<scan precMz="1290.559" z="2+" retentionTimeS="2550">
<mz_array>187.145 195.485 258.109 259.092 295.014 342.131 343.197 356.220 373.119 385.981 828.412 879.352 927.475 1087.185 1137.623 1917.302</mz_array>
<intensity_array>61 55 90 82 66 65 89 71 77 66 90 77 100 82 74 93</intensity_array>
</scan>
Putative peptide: TLQVEQEVLAEM(ox)DEAAEEETAND [possible]
Marked peaks:
b8	927.475
b7	828.412
b3	343.197
a2	187.145

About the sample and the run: The material is from Chlorobaculum tepidum TLS. Sample conditions: material: extracellular sulfur globules; time: 20 hours post incubation. The peptides result from digestion with trypsin. Peptides were fragmented with HCD.